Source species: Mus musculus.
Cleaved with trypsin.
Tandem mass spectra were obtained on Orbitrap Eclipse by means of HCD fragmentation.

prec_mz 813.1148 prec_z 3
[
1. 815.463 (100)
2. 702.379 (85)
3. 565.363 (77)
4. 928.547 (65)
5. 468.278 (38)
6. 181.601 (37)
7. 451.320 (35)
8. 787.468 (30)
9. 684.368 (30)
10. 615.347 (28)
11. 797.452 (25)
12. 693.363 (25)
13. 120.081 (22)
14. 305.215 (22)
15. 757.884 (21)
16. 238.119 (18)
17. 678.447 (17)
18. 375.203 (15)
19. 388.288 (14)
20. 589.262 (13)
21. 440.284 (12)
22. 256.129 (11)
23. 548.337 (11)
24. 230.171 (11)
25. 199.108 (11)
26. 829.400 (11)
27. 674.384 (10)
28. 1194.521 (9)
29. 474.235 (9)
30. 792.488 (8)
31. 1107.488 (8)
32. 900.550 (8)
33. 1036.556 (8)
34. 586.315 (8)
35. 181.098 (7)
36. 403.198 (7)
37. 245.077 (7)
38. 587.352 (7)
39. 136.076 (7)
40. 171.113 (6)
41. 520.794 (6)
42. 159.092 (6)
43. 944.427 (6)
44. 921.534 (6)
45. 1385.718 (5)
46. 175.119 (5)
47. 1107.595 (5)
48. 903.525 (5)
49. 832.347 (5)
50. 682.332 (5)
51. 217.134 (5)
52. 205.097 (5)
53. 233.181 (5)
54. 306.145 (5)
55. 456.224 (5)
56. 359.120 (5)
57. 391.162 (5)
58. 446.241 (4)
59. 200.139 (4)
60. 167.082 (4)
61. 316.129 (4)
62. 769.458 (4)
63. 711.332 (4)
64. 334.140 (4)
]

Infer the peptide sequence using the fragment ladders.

The precursor at m/z 813.1148 with charge 3+ has a neutral mass of 2436.323 Da.

The y ions, taken from the C-terminus, build up from water plus a proton (19.018):
y1 451.320: +432.302 = K(+304.21)
y2 565.363: +114.043 = N
y3 678.447: +113.084 = L/I
y4 792.488: +114.041 = N
y5 921.534: +129.046 = E
y6 1036.556: +115.022 = D
y7 1107.595: +71.039 = A
From the final y ion to the whole peptide (MH+): 1329.73 = an open gap

We read the b series from the N-terminus, starting from a proton (1.007):
b1 468.278: +467.271 = Y with the terminal +304.21
b2 615.347: +147.069 = F
b3 702.379: +87.032 = S
b4 815.463: +113.084 = L/I
b5 928.547: +113.084 = L/I

Joining the ladders at b 928.547 and y 1107.595: 402.20 = an open gap

Sequence with mass gaps: (tmtpro)-YFSLL<gap 402.20>ADENLNK(tmtpro). Any L could be I.

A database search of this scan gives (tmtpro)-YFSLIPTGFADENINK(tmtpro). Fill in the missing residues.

PTGF weighs 402.190, for the gap of 402.20.
Calculated mass 2436.319 Da; observed 2436.323 Da.

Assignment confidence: firm, 99%
Explained peaks:
mz,ion
120.081,imm. F
136.076,imm. Y
171.113,internal-PT-28
181.098,internal-PT-18
199.108,internal-PT
205.097,internal-GF
238.119,internal-PTG-18
245.077,internal-DE
256.129,internal-PTG
305.215,whole tag
306.145,internal-TGF
334.140,internal-FAD
359.120,internal-DEN
391.162,internal-GFAD
403.198,internal-PTGF
440.284,a1
451.320,y1
468.278,b1
474.235,internal-PTGFA
548.337,y2-17
565.363,y2
587.352,a2
589.262,internal-PTGFAD
615.347,b2
674.384,a3
678.447,y3
684.368,b3-18
702.379,b3
787.468,a4
792.488,y4
797.452,b4-18
815.463,b4
900.550,a5
903.525,y5-18
921.534,y5
928.547,b5
1036.556,y6
1107.595,y7